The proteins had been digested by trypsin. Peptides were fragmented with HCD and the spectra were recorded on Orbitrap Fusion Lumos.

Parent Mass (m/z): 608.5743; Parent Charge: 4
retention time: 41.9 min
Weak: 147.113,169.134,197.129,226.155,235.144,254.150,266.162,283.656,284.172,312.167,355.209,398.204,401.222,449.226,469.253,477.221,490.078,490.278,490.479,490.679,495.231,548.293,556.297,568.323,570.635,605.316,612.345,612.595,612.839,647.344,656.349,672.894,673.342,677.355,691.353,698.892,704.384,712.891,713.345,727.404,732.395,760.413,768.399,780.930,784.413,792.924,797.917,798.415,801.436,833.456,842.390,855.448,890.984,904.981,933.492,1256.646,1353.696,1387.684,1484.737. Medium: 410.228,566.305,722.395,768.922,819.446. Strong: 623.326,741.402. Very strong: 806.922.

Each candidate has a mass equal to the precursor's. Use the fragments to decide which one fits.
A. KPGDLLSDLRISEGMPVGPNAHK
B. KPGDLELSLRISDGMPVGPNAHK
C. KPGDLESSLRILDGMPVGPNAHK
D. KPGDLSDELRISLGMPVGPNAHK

The answer is D. Matched b and y ions per candidate: 21 for A, 21 for B, 21 for C and 26 for D.

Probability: 0.99
Peak annotations: 147.113: y1, 169.134: int(PV-CO), 197.129: int(PV), 226.155: b2, 254.150: int(PVG), 266.162: y2-H2O, 283.656: y5++, 284.172: y2, 312.167: y6++, 355.209: y3, 398.204: b4, 410.228: y8++, 469.253: y4, 556.297: b10++, 566.305: y5, 570.635: b16+++, 612.839: b11++, 623.326: y6, 647.344: b12-H2O++, 656.349: b12++, 704.384: b13-NH3++, 712.891: b13++, 713.345: b7, 722.395: y7, 732.395: b14-H2O++, 741.402: b14++, 768.399: y22+++, 797.917: b15-H2O++, 798.415: b15-NH3++, 806.922: b15++, 819.446: y8, 842.390: b8, 855.448: b16++, 904.981: b17++, 933.492: b18++